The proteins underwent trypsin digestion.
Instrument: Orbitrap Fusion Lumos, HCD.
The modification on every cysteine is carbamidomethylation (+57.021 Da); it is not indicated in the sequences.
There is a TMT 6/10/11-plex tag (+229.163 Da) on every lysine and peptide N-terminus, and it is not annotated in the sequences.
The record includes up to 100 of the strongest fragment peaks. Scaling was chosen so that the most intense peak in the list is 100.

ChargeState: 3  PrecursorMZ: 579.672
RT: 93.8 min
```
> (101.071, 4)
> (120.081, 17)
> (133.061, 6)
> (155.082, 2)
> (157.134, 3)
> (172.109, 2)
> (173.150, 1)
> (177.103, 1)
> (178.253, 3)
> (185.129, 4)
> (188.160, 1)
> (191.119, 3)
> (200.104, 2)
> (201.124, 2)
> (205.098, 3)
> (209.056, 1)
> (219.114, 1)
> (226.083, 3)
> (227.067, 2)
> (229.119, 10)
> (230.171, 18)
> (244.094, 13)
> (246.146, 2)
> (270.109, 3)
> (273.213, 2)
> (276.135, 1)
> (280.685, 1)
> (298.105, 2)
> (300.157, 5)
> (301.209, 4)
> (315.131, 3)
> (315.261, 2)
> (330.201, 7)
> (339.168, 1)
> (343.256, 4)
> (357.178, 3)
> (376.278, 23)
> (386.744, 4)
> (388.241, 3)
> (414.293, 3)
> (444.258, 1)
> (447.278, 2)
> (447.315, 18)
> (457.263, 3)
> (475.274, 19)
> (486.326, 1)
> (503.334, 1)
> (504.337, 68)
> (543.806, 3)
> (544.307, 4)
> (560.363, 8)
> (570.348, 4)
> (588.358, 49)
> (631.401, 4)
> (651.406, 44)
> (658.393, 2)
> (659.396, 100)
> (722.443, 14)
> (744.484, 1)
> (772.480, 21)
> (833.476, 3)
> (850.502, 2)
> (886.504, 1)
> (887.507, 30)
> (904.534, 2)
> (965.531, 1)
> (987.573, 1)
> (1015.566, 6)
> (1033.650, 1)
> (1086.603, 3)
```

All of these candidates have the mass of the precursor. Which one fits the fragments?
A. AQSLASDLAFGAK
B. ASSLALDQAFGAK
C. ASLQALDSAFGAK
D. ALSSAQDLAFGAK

B, which is ASSLALDQAFGAK. Matched ions (b and y): 8 for A, 16 for B, 9 for C and 11 for D.

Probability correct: 99%
Assignments: imm. Q (101.071), imm. F (120.081), internal LA-CO (157.134), internal QA-CO (172.109), internal FG-CO (177.103), internal LA (185.129), internal AF-CO (191.119), internal QA (200.104), internal SL (201.124), internal FG (205.098), internal AF (219.114), internal LD (229.119), cleaved tag (230.171), internal DQ (244.094), a1 (273.213), internal AFG (276.135), internal ALD (300.157), b1 (301.209), internal DQA (315.131), internal LDQ (357.178), y1 (376.278), b2 (388.241), a3 (447.278), y2 (447.315), b3-H2O (457.263), b3 (475.274), y3-H2O (486.326), y3 (504.337), a4 (560.363), b4-H2O (570.348), b4 (588.358), a5 (631.401), y4 (651.406), b5 (659.396), y5 (722.443), a6 (744.484), b6 (772.480), y6-NH3 (833.476), y6 (850.502), b7 (887.507), y7 (965.531), a8 (987.573), b8 (1015.566), b9 (1086.603)